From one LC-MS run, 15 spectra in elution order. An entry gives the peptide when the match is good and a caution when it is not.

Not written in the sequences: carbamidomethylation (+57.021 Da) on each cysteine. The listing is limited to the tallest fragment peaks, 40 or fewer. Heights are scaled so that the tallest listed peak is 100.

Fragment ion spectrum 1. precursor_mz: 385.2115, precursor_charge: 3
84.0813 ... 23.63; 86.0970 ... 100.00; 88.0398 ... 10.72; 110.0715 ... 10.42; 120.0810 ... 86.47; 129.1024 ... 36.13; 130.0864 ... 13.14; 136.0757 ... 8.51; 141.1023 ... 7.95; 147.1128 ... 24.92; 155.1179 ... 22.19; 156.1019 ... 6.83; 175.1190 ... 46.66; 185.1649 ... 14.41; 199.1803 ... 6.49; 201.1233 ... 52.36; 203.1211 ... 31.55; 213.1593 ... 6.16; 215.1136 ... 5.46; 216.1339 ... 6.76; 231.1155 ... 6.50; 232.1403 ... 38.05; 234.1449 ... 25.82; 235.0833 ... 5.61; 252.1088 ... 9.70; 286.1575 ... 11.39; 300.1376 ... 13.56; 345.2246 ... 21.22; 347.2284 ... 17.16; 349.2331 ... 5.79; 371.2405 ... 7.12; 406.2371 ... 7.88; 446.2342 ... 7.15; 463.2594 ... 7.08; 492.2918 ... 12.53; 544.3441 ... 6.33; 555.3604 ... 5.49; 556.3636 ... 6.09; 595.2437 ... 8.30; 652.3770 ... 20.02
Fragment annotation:
L/I immonium	86.0970
F immonium	120.0810
y1	175.1190
y2	232.1403
K-NH3 immonium	84.0813
y3	345.2246
y4	492.2918
D immonium	88.0398
y2-NH3	215.1136
Top candidate: FDKGVNFIGR with an M+1 precursor
P(correct): 0.80

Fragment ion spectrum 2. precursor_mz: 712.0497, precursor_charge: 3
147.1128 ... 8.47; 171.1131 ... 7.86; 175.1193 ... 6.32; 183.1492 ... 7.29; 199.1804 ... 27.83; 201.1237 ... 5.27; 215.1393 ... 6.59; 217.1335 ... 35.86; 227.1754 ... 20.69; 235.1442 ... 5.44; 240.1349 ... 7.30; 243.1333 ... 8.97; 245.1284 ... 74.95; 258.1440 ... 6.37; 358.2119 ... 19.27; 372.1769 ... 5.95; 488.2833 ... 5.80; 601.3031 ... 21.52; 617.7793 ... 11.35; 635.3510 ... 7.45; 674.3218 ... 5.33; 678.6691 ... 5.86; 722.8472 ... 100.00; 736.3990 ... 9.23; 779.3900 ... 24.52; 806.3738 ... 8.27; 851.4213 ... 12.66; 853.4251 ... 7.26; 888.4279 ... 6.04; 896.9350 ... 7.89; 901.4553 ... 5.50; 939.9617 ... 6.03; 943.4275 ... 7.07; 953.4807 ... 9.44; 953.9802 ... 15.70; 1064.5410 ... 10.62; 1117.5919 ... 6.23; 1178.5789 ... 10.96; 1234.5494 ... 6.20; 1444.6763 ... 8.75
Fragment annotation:
a2	199.1804
b2	227.1754
y17^2 iso1	953.9802
y7	851.4213
y11	1178.5789
y10	1064.5410
y17^2	953.4807
y6	736.3990
y16^2	896.9350
y5	635.3510
y1	175.1193
y16-NH3^2	888.4279
int(LEE)	372.1769
y4	488.2833
Top candidate: LLLEEVEKNGGVDTFELAR with an M+2 precursor
P(correct): 0.99
Molecular formula: C94H154N24O32
Theoretical neutral mass: 2131.1161 Da
Bonds covered: 9 of 18
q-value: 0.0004

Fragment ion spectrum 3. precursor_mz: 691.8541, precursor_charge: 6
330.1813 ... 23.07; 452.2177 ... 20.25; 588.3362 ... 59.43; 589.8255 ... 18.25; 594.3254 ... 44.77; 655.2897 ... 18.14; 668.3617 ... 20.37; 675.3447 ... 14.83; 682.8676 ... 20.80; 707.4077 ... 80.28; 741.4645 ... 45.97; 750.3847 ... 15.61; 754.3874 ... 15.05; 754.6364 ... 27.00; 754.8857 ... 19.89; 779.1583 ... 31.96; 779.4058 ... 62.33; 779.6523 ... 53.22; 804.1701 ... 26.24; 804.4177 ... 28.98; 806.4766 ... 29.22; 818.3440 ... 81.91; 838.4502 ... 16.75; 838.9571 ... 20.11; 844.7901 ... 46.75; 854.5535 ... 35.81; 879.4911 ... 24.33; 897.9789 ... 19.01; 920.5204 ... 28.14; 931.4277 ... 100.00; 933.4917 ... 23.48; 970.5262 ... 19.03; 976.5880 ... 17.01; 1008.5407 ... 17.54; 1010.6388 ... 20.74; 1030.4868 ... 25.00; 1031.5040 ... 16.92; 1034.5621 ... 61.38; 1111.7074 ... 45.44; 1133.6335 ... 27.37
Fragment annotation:
b8	931.4277
b7	818.3440
y6	588.3362
y24^3	844.7901
b9	1030.4868
y8	879.4911
y18^2	933.4917
y19^3	668.3617
y17^2	897.9789
y11^2	589.8255
b6	655.2897
y9	1008.5407
Top candidate: FTHPGDYLVVEDTHPGIYVHAGFGLLEGLEYKPVGTSK with an M+3 precursor
P(correct): 0.90
Molecular formula: C193H284N46O56
Theoretical neutral mass: 4142.0789 Da
Bonds covered: 12 of 37
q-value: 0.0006

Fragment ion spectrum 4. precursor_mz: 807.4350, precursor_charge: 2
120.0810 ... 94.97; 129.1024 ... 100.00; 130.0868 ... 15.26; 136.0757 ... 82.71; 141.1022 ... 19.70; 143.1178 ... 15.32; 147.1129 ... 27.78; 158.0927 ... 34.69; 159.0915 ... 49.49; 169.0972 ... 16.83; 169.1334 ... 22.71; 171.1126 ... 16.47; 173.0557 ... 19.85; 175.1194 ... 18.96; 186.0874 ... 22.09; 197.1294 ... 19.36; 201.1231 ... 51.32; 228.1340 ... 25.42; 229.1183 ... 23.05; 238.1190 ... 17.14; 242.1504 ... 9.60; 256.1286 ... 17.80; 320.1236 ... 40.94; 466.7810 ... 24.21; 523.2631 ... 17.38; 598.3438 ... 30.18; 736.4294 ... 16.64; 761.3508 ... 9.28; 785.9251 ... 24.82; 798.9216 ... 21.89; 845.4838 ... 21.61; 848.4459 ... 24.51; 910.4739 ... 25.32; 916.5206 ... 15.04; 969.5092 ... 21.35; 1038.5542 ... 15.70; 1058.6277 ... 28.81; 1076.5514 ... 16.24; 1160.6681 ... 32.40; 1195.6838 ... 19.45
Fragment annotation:
y1-H2O	129.1024
F immonium	120.0810
b2	320.1236
y11^2	598.3438
y10	1058.6277
y1	147.1129
parent-NH3^2	798.9216
b1	173.0557
y11	1195.6838
y1-NH3	130.0868
Top candidate: [+43.0058]-EFVHSVIEALNGKK
P(correct): 0.35

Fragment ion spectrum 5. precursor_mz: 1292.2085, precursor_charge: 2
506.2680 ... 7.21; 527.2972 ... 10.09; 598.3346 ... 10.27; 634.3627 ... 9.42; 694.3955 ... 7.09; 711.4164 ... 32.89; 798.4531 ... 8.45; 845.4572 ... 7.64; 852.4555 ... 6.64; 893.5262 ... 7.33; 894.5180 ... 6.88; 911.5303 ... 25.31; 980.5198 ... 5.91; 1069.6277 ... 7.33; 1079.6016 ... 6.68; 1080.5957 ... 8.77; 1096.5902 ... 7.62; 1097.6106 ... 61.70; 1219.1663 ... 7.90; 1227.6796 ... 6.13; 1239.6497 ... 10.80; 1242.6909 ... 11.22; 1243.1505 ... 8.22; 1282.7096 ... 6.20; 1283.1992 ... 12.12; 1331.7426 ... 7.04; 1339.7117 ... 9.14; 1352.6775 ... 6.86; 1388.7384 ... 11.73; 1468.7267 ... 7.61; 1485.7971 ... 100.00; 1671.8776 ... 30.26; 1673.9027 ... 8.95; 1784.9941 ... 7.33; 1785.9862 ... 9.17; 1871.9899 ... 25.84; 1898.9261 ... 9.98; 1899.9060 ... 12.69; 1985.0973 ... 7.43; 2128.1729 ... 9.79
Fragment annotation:
y14	1485.7971
b10	1097.6106
b7	711.4164
y15	1671.8776
y17	1871.9899
b9	911.5303
parent-NH3^2	1283.1992
y13	1388.7384
b6	598.3346
b5	527.2972
y5	634.3627
y16 iso1	1785.9862
b10-NH3	1080.5957
b8	798.4531
y23-NH3^2	1219.1663
b21^2	1096.5902
y18	1985.0973
a10	1069.6277
b9-H2O	893.5262
y16	1784.9941
y4	506.2680
b7-NH3	694.3955
y12	1331.7426
b9-NH3	894.5180
b10-H2O	1079.6016
parent-H2O^2	1282.7096
y23^2	1227.6796
Top candidate: KNNVAAISLWPGPVSTEAIKDMLK with an M+1 precursor
P(correct): 0.99
Molecular formula: C116H192N30O34S
Theoretical neutral mass: 2581.3938 Da
Bonds covered: 12 of 23
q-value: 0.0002

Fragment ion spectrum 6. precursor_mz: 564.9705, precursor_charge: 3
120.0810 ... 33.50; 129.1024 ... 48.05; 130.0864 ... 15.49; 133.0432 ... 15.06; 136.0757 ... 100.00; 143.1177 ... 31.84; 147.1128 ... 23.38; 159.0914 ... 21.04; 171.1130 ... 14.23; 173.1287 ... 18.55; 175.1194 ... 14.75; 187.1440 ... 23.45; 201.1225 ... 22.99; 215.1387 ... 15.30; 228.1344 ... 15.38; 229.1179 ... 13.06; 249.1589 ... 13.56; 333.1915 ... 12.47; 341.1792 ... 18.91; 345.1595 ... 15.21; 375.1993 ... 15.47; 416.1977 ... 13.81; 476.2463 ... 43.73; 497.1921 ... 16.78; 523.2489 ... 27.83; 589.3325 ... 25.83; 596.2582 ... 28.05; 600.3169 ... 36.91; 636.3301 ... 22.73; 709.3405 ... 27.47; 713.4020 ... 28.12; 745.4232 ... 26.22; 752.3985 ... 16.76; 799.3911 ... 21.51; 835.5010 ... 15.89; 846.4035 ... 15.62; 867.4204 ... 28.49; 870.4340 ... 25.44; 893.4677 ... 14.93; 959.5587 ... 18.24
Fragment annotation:
Y immonium	136.0757
y1-H2O	129.1024
y4	476.2463
b5	600.3169
y7	867.4204
b6	713.4020
y5	589.3325
y1	147.1128
y6	752.3985
y1-NH3	130.0864
y3	375.1993
int(CLA)	345.1595
C(cam) immonium	133.0432
b3	416.1977
Top candidate: [+27.9949]-VKCLALLDYLTNNK
P(correct): 0.85
Molecular formula: C75H125N19O23S
Theoretical neutral mass: 1691.8916 Da
Mass error: -1.2 ppm
Bonds covered: 9 of 13
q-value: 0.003

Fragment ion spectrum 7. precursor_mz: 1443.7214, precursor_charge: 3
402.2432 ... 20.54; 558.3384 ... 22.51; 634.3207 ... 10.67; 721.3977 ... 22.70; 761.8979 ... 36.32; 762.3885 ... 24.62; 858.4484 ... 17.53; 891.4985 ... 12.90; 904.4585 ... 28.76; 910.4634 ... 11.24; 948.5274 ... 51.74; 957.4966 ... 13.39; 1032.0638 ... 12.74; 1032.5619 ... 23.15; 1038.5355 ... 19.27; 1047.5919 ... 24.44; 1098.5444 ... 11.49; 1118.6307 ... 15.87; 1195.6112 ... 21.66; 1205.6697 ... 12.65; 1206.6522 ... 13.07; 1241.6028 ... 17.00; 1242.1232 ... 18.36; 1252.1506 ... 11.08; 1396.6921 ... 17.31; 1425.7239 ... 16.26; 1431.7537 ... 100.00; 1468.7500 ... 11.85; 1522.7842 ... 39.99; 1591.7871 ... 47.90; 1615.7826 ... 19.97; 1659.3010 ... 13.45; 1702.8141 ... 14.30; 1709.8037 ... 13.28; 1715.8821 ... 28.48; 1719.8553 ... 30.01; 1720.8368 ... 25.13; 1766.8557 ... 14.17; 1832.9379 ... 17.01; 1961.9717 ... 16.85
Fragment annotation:
y13	1522.7842
y13^2	761.8979
b10	1195.6112
y28^2	1615.7826
y12	1425.7239
y15	1766.8557
y29^2	1659.3010
y30^2	1709.8037
b9	1098.5444
b7	910.4634
b5	634.3207
Top candidate: NIYKDYITSPEDGYDVSLLFDLEN[+0.9840]PPPESEREQVINK with an M+1 precursor
P(correct): 0.60

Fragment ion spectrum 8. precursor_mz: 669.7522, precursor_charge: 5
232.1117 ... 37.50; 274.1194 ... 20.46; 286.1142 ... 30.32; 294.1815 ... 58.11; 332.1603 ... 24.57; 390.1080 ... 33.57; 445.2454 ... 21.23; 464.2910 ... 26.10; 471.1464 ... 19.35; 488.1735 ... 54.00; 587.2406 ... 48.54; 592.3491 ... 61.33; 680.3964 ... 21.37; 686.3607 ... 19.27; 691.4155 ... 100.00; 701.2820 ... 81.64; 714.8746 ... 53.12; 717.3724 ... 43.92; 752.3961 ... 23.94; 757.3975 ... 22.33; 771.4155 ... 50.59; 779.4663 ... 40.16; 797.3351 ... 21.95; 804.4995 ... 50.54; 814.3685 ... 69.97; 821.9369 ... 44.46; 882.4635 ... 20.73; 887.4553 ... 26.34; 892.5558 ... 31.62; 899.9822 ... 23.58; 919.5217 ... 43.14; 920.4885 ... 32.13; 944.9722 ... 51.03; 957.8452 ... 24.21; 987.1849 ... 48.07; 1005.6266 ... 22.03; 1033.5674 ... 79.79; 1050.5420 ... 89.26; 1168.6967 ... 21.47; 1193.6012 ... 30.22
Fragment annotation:
y9	1050.5420
y12^2	714.8746
y16^2	944.9722
b7	771.4155
y14^2	821.9369
y6	717.3724
y15^2	887.4553
y25^3	957.8452
Top candidate: VVWSLADRFPGLLDMTLSYKPHVSATWPR with an M+2 precursor
P(correct): 0.90
Molecular formula: C156H236N40O40S
Theoretical neutral mass: 3341.7383 Da
Bonds covered: 8 of 28
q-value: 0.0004

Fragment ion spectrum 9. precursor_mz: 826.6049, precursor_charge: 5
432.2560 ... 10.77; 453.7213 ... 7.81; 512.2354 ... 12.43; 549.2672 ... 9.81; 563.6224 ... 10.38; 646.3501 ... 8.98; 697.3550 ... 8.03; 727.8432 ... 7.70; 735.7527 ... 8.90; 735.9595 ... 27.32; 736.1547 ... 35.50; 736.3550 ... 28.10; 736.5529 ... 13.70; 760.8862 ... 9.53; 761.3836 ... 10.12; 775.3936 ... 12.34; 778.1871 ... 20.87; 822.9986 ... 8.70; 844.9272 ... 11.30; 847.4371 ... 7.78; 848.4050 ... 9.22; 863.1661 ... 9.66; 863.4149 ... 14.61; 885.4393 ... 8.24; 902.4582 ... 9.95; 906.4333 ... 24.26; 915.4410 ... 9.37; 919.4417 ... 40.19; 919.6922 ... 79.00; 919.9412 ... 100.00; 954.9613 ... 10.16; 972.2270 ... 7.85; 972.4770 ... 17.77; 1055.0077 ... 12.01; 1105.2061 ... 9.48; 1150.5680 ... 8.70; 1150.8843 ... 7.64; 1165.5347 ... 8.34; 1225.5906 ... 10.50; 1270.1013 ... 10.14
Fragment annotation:
y7	906.4333
y6	775.3936
y18^2	1055.0077
y14-H2O^2	844.9272
y3	432.2560
y31^3	1225.5906
y16^2	954.9613
y22^2	1270.1013
y5	646.3501
y9	1165.5347
y7^2	453.7213
Top candidate: EIPIPEHFDIFHLTSEIEASDKTALQCVMEVDKER with an M+2 precursor
P(correct): 0.90
Molecular formula: C181H284N46O60S2
Theoretical neutral mass: 4126.0027 Da
Bonds covered: 9 of 34
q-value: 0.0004

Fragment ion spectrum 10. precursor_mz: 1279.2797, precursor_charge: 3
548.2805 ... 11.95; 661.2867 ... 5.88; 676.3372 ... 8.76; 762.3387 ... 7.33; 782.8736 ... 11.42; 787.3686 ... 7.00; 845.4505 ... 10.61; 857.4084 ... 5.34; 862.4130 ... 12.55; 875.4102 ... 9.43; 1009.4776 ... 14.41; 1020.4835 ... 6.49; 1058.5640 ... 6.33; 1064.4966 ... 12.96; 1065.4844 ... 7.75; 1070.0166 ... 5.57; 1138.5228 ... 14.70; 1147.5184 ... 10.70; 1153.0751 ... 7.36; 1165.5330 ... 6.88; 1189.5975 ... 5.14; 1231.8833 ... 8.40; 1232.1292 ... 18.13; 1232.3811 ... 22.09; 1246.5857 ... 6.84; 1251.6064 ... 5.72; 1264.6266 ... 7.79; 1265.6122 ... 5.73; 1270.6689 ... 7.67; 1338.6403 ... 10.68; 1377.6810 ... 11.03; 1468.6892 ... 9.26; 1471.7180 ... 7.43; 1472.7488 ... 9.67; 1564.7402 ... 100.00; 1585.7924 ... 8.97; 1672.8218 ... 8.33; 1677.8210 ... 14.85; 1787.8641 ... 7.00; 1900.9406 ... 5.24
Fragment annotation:
y13	1564.7402
y14	1677.8210
y9	1138.5228
y8	1009.4776
y7	862.4130
y5	548.2805
y13^2	782.8736
y11	1338.6403
b8-H2O	875.4102
y6	676.3372
b7-H2O	762.3387
b18-H2O^2	1020.4835
b6-H2O	661.2867
y10	1251.6064
b19-H2O^2	1070.0166
Top candidate: YADESITIPKPDYWGGYTVIPESIEFWQGQTSR with an M+2 precursor
P(correct): 0.90
Molecular formula: C177H253N41O55
Theoretical neutral mass: 3832.8261 Da
Bonds covered: 9 of 32
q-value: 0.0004

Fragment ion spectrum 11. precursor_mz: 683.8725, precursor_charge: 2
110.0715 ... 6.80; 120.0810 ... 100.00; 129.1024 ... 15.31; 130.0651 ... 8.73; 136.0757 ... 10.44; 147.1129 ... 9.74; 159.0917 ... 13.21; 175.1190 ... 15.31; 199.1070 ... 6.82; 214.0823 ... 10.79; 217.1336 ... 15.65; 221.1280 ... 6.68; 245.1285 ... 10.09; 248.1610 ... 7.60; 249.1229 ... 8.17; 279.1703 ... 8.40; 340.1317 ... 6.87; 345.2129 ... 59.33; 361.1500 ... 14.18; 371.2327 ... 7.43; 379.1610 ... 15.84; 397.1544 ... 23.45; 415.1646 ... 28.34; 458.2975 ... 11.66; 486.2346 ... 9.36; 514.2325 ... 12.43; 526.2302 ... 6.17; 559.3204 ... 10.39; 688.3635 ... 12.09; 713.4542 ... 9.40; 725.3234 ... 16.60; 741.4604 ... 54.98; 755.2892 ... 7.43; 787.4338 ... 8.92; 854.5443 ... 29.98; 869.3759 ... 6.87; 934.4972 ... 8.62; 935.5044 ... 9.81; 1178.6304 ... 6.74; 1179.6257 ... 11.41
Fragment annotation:
F immonium	120.0810
y3	345.2129
b6	725.3234
b3	379.1610
y1-H2O	129.1024
b3-H2O	361.1500
y4	458.2975
b2-H2O	214.0823
y10-H2O^2	559.3204
y1	147.1129
y7	713.4542
y2	248.1610
int(PT)	199.1070
b4	526.2302
Top candidate: [+43.0058]-TSFFQALAIPTK
P(correct): 0.90
Molecular formula: C64H99N15O18
Theoretical neutral mass: 1365.7293 Da
Mass error: +0.9 ppm
Bonds covered: 8 of 11
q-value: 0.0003

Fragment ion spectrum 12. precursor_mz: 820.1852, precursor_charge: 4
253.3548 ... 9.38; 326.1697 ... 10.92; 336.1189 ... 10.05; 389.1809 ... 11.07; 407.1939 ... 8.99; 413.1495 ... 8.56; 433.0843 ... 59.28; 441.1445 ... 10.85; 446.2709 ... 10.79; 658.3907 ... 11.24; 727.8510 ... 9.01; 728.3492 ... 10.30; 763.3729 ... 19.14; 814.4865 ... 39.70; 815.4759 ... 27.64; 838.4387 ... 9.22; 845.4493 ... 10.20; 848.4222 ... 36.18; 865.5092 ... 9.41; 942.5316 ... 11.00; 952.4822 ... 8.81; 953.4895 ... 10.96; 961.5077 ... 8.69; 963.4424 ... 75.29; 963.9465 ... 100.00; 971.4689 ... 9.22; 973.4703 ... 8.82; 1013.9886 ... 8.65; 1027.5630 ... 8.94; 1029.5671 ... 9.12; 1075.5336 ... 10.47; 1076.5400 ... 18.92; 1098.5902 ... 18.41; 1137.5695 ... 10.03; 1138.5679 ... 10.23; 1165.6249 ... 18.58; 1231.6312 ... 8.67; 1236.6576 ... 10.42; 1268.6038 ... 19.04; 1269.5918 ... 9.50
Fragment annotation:
y8	814.4865
b15^2	848.4222
y6	658.3907
b7^2	389.1809
y9	942.5316
b17^2	953.4895
b19^2	1075.5336
b22^2	1231.6312
Top candidate: MLSSDDKMIHVVLPEPLDEALQGVVEVVGR with an M+2 precursor
P(correct): 0.60

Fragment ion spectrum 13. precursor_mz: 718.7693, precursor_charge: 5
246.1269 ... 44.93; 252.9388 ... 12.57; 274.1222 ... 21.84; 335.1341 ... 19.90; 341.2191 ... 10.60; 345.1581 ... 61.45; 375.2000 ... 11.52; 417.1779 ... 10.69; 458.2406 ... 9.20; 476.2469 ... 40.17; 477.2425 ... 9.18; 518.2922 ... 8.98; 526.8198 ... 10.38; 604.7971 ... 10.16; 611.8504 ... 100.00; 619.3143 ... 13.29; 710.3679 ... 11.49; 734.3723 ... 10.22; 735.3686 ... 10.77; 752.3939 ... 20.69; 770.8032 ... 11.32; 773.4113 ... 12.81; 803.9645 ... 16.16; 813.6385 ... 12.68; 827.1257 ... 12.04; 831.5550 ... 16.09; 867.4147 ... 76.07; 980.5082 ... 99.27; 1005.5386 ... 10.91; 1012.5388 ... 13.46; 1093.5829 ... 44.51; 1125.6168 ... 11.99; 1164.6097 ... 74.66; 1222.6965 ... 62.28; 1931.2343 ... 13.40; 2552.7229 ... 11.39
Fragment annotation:
y11^2	611.8504
y11	1222.6965
int(NVM)	345.1581
int(NYVV)	476.2469
b3	335.1341
y15^2	803.9645
y9	1012.5388
b4-NH3	417.1779
int(NVML)	458.2406
Top candidate: GNYVVDADGNVMLDVYQQIASIPLGYNHPALLK with an M+2 precursor
P(correct): 0.40
Other possibilities: GNYVVDADGN[+0.9840]VMLDVYQQIASIPLGYNHPALLK with an M+1 precursor, probability 0.15
Either deamidation, or the instrument picked a heavier isotope.

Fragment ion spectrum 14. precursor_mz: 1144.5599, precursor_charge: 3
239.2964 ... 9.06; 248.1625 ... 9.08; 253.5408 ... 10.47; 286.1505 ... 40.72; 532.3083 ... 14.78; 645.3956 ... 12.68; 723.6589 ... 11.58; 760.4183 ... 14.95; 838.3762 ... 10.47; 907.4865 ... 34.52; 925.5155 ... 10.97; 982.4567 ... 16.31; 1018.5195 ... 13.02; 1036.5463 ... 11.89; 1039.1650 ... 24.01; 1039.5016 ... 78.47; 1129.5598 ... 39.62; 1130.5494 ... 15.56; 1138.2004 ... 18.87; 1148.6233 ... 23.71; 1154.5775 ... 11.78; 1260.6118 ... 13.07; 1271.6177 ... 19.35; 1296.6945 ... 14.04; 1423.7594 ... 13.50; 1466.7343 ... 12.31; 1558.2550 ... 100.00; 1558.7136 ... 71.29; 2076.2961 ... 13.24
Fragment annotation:
y8	907.4865
y10	1148.6233
b10	982.4567
y7	760.4183
y5	532.3083
y12	1423.7594
y9-NH3	1018.5195
y6	645.3956
y2	248.1625
Top candidate: LYTQAGGYGAWM[+15.9949]ASVNDGFQFLQFDLGQVTK with an M+3 precursor
P(correct): 0.75
Other possibilities: LYTQAGGYGAW[+15.9949]MASVNDGFQFLQFDLGQVTK with an M+3 precursor, probability 0.10; LYTQAGGYGAWM[+15.9949]ASVN[+0.9840]DGFQFLQFDLGQVTK with an M+2 precursor, probability 0.05

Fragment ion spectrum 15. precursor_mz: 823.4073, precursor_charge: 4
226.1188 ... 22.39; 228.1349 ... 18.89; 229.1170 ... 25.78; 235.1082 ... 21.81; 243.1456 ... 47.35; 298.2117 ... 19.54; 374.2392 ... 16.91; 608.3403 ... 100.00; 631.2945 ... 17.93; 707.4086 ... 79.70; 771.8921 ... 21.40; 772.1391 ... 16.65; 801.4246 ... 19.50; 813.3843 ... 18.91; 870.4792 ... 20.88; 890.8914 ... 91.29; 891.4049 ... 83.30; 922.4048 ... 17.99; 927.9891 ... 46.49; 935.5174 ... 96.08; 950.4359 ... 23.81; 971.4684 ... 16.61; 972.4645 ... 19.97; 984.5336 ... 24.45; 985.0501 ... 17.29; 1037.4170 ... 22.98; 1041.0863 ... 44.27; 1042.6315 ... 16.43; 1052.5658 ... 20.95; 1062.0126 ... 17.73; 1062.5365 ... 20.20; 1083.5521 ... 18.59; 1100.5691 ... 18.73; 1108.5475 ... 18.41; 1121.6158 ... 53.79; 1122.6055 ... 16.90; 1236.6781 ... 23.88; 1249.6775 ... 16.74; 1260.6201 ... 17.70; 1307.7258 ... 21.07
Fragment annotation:
y5	608.3403
y8	935.5174
b15^2	890.8914
y6	707.4086
y10	1121.6158
int(NK)	243.1456
int(DL)	229.1170
int(SF)	235.1082
b10	1100.5691
b10-NH3	1083.5521
b6	631.2945
b11	1260.6201
y3	374.2392
y11	1249.6775
Top candidate: VSTDDLIDKLCEFEDFIQSVDIVSFNKI with an M+1 precursor
P(correct): 0.90
Molecular formula: C147H229N33O50S
Theoretical neutral mass: 3288.6112 Da
Bonds covered: 10 of 27
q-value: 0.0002

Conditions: Derived from Nematostella vectensis. Protease: trypsin. Instrument used: Q Exactive. Fragmentation used: HCD.